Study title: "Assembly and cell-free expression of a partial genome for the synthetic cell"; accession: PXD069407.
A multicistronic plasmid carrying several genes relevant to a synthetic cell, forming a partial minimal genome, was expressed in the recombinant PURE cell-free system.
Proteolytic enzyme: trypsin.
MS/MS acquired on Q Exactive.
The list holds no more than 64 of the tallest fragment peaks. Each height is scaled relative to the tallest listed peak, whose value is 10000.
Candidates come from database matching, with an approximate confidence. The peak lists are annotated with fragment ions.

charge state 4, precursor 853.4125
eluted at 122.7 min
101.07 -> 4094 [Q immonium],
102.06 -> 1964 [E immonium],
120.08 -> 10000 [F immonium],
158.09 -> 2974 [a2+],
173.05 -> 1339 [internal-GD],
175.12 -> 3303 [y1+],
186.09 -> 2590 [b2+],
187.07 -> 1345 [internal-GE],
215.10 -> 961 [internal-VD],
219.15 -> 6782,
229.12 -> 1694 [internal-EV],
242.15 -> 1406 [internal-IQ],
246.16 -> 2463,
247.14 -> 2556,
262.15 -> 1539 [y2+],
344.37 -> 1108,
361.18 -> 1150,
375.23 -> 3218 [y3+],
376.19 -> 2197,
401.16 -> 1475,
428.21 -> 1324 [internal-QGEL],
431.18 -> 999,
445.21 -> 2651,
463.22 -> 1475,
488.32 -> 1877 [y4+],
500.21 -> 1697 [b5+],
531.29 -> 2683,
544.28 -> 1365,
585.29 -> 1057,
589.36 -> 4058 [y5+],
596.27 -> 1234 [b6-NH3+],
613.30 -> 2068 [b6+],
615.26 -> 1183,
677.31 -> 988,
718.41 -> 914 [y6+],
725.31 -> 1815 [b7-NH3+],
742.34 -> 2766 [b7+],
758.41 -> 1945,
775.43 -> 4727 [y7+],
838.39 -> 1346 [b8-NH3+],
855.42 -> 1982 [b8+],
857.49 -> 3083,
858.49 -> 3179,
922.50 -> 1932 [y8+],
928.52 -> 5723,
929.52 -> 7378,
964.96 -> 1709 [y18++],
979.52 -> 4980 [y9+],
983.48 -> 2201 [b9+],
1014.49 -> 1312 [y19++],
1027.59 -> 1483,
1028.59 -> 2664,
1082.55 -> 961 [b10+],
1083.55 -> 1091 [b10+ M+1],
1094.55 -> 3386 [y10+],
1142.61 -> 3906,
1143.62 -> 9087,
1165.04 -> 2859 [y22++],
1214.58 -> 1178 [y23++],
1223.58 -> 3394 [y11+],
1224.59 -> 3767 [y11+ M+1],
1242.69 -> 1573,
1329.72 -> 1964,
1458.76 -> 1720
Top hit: NAQGELEIQVGDEVDVALDAVEDGFGETLLSR + a sodium ion in place of a proton (+21.982 Da) (site open)
Probability correct: 90%
Protein: Small ribosomal subunit protein bS1 (rpsA, P0AG69) | Residues: 55-86